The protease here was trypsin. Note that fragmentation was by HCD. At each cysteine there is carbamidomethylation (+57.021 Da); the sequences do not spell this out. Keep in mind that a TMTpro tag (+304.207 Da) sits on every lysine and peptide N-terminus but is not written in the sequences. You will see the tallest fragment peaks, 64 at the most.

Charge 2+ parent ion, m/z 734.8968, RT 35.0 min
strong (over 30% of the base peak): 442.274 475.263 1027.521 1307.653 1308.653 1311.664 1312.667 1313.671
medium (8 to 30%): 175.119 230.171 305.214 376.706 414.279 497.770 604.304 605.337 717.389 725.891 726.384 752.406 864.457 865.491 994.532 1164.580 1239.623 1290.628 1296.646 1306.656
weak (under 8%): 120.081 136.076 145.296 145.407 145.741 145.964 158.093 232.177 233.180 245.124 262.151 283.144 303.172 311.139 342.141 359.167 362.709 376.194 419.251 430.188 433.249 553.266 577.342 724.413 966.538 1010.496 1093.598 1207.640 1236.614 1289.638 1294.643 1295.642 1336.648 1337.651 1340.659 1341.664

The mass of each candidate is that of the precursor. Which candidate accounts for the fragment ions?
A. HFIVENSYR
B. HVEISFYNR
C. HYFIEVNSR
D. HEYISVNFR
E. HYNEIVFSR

Choice C (HYFIEVNSR). b and y ion matches: 3 for A, 3 for B, 17 for C, 3 for D and 7 for E.

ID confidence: 99%
Labelled peaks: 120.08 = immonium F | 136.08 = immonium Y | 158.09 = y1-NH3 | 175.12 = y1 | 245.12 = y2-NH3 | 262.15 = y2 | 305.21 = tag ion | 359.17 = y3-NH3 | 376.19 = y3 | 414.28 = a1 | 433.25 = b4(2+) | 442.27 = b1 | 475.26 = y4 | 497.77 = b5(2+) | 553.27 = int(YFIE) | 577.34 = a2 | 604.30 = y5 | 605.34 = b2 | 717.39 = y6 | 724.41 = a3 | 725.89 = precursor-H2O(2+) | 726.38 = precursor-NH3(2+) | 752.41 = b3 | 864.46 = y7 | 865.49 = b4 | 966.54 = a5 | 994.53 = b5 | 1010.50 = y8-NH3 | 1027.52 = y8 | 1093.60 = b6 | 1207.64 = b7